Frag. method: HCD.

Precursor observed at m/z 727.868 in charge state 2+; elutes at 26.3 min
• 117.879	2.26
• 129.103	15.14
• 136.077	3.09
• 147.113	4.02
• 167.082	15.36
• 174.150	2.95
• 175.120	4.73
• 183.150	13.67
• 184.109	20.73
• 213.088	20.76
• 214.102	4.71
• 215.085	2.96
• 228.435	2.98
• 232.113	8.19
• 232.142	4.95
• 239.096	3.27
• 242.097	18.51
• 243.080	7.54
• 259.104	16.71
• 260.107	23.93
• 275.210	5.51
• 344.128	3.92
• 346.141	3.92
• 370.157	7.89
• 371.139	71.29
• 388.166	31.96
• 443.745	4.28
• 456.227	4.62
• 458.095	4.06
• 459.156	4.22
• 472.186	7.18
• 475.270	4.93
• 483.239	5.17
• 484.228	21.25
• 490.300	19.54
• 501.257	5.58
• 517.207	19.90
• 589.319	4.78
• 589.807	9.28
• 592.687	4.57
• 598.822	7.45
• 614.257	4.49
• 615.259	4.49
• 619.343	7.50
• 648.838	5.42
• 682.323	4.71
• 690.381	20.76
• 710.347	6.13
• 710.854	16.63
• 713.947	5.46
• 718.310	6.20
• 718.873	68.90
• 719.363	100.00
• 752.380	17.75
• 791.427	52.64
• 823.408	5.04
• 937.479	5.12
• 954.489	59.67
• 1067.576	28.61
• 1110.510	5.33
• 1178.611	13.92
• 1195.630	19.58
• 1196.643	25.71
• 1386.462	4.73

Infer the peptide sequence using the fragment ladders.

The uncharged mass of the precursor at m/z 727.868 (2+) is 1453.721 Da.

y-ion series, C-terminus onward, starting at 19.018 (water plus a proton):
y1 147.113: +128.095 = K
y2 275.210: +128.097 = K
y4 490.300: +215.090 = possibly N + T, or Q + S
y5 619.343: +129.043 = E
y6 690.381: +71.038 = A
y7 791.427: +101.046 = T
y8 954.489: +163.062 = Y
y9 1067.576: +113.087 = L/I
y10 1195.630: +128.054 = Q
Subtracting the last y ion from MH+: 259.10 = possibly C(+57.02) + V, or M + Q

We read the b series from the N-terminus, starting from a proton (1.007):
b2 260.107: +259.100 = possibly C(+57.02) + V, or M + Q
b3 388.166: +128.059 = Q

These singly charged ions give only part of the sequence: (259.100 Da)QLYTAE(215.090 Da)KK. I and L are not distinguished.

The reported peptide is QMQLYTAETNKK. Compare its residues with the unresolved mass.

259.100 = QM (calculated 259.099)
215.090 = TN (calculated 215.091)
The whole peptide comes to 1453.724 Da, against 1453.721 measured.

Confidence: 0.99
Fragment annotation: precursor-NH3^2 at 719.363; b3-NH3 at 371.139; y8 at 954.489; y7 at 791.427; b3 at 388.166; y9 at 1067.576; y10 13C at 1196.643; b2 at 260.107; b4-NH3 at 484.228; y6 at 690.381; y10 at 1195.630; y4 at 490.300; b2-H2O at 242.097; y1-H2O at 129.103; y10-NH3 at 1178.611; y10-NH3^2 at 589.807; a2 at 232.113; b3-H2O at 370.157; b2-NH3 at 243.080; y5 at 619.343; y2 at 275.210; b4-H2O at 483.239; y10-H2O^2 at 589.319; y1 at 147.113; Imm-Y at 136.077